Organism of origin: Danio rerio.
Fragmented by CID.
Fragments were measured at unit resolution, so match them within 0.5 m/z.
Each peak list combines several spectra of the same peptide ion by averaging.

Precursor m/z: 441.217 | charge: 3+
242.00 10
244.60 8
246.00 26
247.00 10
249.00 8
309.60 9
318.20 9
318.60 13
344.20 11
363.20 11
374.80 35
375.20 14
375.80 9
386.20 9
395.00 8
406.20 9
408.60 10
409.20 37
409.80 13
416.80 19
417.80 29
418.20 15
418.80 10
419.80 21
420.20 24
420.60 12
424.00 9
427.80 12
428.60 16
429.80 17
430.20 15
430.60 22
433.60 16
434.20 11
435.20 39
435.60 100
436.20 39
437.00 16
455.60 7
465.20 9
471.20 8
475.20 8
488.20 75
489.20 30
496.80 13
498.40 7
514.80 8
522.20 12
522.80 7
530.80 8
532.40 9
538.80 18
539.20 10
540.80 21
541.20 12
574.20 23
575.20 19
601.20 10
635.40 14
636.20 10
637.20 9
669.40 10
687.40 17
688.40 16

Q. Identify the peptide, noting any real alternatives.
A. IQMSNLM(+15.99)NQAR - 0.99

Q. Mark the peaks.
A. 242.00 [b2] | 244.60 [y4 2+] | 246.00 [y2] | 318.20 [y5 2+] | 344.20 [b6 2+] | 374.80 [y6 2+] | 417.80 [b7 2+] | 435.60 [precursor-H2O 3+] | 475.20 [y8 2+ or b8 2+] | 488.20 [y4] | 489.20 [y4 M+1] | 538.80 [b9 2+] | 540.80 [y9 2+] | 574.20 [b5 or b10 2+] | 687.40 [b6]

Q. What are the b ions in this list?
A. b2, b6, b7 and b9.

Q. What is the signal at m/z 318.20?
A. Ion y5 2+ is the peak at m/z 318.20: the last 5 residues (MNQAR), charge 2+.